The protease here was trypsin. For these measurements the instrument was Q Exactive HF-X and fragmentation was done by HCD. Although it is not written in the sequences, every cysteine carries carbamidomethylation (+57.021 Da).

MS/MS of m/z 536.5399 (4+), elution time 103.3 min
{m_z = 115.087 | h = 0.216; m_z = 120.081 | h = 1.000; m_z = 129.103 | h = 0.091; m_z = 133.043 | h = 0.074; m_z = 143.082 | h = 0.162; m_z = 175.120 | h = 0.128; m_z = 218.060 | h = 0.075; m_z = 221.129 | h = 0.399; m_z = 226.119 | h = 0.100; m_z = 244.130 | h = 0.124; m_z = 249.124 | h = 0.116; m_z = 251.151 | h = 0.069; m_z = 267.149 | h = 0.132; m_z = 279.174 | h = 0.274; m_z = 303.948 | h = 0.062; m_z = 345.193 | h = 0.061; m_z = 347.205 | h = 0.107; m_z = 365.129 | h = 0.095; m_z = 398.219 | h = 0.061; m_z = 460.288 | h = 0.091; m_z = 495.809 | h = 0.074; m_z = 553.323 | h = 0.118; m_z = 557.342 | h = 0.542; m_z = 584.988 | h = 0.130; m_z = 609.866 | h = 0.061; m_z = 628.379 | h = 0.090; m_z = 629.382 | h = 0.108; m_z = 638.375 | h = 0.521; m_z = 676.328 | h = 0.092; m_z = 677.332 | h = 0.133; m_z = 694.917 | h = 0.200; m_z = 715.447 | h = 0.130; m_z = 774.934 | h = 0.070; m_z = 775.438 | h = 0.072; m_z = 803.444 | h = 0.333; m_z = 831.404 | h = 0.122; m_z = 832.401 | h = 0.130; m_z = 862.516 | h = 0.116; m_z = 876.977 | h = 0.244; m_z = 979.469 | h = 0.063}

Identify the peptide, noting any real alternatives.
1. AATFFGCIGIDKFGEILKR, probability 99%

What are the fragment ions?
175.12 -> y1; 715.45 -> y6; 862.52 -> y7; 495.81 -> y8 2+; 553.32 -> y9 2+; 609.87 -> y10 2+; 638.38 -> y11 2+; 694.92 -> y12 2+; 774.93 -> y13 2+; 803.44 -> y14 2+; 876.98 -> y15 2+; 584.99 -> y15 3+; 143.08 -> b2; 244.13 -> b3; 226.12 -> b3-H2O; 115.09 -> a2; 218.06 -> int(GC); 221.13 -> int(TF-CO); 249.12 -> int(TF); 365.13 -> int(FGC); 120.08 -> immonium F; 133.04 -> immonium C(cam); 775.44 -> y13 2+ iso1
Probable second peptide in the scan: LHFFMPGFAPLTAR, 3+, precursor 535.62. Ions: 251.15 -> b2; 347.21 -> y3; 398.22 -> b3; 460.29 -> y4; 557.34 -> y5; 628.38 -> y6; 676.33 -> b5